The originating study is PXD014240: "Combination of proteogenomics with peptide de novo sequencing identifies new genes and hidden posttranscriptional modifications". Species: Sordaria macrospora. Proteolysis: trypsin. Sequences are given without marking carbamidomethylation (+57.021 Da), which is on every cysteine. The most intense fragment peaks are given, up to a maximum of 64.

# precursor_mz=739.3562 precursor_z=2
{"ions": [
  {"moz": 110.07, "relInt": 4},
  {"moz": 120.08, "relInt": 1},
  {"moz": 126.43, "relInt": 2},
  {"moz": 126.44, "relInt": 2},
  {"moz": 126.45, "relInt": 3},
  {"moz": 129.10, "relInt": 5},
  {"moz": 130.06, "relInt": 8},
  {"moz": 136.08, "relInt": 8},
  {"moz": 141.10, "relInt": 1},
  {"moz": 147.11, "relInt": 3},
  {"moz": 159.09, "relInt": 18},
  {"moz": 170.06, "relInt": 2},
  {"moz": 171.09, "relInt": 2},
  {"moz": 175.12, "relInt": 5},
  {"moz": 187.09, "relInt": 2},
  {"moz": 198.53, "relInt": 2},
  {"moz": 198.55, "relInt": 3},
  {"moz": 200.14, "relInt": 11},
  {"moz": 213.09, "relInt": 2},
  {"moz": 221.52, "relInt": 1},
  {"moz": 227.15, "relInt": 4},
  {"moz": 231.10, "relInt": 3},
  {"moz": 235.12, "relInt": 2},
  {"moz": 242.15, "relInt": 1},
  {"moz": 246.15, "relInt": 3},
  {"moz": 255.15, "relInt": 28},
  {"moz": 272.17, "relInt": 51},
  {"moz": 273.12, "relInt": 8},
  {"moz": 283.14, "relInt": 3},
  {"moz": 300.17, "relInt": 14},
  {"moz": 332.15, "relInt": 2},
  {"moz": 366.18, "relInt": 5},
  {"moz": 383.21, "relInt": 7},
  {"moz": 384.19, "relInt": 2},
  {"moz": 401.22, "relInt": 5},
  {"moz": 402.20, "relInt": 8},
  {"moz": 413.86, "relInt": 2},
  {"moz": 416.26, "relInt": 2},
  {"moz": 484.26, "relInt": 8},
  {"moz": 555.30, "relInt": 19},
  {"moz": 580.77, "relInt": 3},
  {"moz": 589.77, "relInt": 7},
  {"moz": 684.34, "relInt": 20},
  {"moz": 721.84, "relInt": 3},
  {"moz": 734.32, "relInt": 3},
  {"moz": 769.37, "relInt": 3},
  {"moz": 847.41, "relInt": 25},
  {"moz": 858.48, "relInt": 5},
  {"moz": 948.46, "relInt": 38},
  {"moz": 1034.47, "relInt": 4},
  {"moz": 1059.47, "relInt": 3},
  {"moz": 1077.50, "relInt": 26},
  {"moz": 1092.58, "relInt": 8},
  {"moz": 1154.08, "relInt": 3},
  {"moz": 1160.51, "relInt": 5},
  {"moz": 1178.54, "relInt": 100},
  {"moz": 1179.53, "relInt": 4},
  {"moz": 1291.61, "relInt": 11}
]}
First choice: WLTETYEATHAR
Estimated confidence: very strong
Could also be: -
Modified residues: none
Elemental formula: C66H96N18O21
Matched intensity: 72%
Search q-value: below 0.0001
Protein match: NAD(P)-binding domain-containing protein (SMACR_05872, A0A8S8ZKC5)
Position in protein: 86-97
Assignments: 175.12 is y1+ +R, 246.15 is y2+ +A, 383.21 is y3+ +H, 484.26 is y4+ +T, 555.30 is y5+ +A, 684.34 is y6+ +E, 847.41 is y7+ +Y, 948.46 is y8+ +T, 1077.50 is y9+ +E, 1178.54 is y10+ +T, 589.77 is y10++, 1291.61 is y11+ +L, 300.17 is b2+ +WL, 401.22 is b3+ +T, 1059.47 is y9-H2O+, 580.77 is y10-H2O++, 272.17 is a2+, 213.09 is internal TE-H2O, 231.10 is internal TE, 332.15 is internal TET, 110.07 is immonium H, 136.08 is immonium Y, 159.09 is immonium W